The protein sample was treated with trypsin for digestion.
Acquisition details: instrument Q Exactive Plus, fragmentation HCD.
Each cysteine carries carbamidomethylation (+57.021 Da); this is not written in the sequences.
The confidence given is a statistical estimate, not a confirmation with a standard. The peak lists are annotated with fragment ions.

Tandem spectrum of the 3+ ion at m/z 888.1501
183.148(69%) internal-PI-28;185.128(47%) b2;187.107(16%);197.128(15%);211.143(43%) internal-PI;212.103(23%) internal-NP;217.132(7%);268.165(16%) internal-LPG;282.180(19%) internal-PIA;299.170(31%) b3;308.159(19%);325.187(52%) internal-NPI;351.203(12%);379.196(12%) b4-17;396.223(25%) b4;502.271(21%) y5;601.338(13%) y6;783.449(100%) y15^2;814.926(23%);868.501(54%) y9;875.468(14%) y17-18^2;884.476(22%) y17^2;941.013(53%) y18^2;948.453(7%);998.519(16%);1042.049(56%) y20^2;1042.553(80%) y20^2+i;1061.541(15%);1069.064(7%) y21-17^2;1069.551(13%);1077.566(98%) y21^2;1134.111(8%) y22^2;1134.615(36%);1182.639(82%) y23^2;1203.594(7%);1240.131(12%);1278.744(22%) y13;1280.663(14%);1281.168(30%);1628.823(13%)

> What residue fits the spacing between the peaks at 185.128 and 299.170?
Gap of 114.042 observed, consistent with residue mass 114.043 for asparagine (N).

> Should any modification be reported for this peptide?
The answer is no.

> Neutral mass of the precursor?
2661.428 Da, from (m/z − 1.00728) × 3.

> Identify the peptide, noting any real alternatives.
LANPIASDLSDMRPSLLPGLVAAANR [firm, 99%]